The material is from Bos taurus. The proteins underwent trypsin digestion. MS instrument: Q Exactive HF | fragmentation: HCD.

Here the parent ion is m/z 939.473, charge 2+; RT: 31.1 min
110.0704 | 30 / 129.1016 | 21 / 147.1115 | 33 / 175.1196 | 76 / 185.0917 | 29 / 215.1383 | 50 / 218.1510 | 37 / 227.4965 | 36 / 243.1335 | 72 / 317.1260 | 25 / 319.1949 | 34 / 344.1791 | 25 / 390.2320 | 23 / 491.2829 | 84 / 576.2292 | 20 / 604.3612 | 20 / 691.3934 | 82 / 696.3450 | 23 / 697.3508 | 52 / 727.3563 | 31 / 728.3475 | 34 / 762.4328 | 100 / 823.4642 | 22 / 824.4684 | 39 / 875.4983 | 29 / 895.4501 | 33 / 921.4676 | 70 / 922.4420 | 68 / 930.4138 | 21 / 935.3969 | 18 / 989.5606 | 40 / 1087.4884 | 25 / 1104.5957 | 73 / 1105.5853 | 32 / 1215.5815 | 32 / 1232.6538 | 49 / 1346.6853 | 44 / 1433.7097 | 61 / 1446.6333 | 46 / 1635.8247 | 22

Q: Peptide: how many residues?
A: 18 residues in total.

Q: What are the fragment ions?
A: 147.1115 y(1) +K, 218.1510 y(2) +A, 319.1949 y(3) +T, 390.2320 y(4) +A, 491.2829 y(5) +T, 604.3612 y(6) +I, 691.3934 y(7) +S, 762.4328 y(8) +A, 989.5606 y(10) +NL, 1104.5957 y(11) +D, 1232.6538 y(12) +Q, 1346.6853 y(13) +N, 1433.7097 y(14) +S, 1635.8247 y(16) +TT, 243.1335 b(2) +LE, 344.1791 b(3) +T, 129.1016 y(1)-H2O, 215.1383 a(2)

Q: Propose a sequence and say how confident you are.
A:
- LETTSNQDNLASITATAK, confident, 99%

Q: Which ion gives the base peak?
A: Ion: y(8). m/z: 762.4328. Corresponds to the last 8 residues (ASITATAK), charge 1+.

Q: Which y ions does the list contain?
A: y1, y2, y3, y4, y5, y6, y7, y8, y10, y11, y12, y13, y14 and y16.

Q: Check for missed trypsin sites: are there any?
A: No missed sites.

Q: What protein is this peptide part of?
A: Integrin alpha-6 (ITGA6, E1BFQ6), residues 812 to 829.